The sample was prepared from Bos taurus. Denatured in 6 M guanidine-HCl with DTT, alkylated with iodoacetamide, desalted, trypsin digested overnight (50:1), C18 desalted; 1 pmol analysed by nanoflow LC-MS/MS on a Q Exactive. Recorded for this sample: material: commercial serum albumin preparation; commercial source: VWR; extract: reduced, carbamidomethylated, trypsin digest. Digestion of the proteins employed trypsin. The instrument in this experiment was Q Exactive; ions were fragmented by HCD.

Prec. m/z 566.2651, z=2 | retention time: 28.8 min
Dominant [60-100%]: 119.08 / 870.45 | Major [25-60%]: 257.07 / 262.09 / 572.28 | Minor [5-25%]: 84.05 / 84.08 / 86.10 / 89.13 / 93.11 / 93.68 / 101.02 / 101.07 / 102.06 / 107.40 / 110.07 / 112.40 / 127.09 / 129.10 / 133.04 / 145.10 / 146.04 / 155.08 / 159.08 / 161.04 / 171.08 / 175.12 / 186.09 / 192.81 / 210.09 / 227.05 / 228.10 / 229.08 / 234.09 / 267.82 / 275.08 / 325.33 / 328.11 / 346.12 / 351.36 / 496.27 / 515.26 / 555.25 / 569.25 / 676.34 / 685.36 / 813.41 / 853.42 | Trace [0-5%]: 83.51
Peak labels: 84.05: imm. E-H2O, 86.10: imm. L/I, 102.06: imm. E, 133.04: imm. C(cam), 186.09: internal GGA, 234.09: a(2), 262.09: b(2), 275.08: internal C[Carbamidomethyl]GG, 346.12: internal C[Carbamidomethyl]GGA, 515.26: y(4), 555.25: y(5)-NH3, 572.28: y(5), 685.36: y(6), 813.41: y(8), 853.42: y(9)-NH3, 870.45: y(9)
Putative peptide: TC[Carbamidomethyl]GGAIGPREN (very strong, 99%)
Modifications: carbamidomethylation on C2
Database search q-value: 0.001
Precursor neutral mass: 1130.516 Da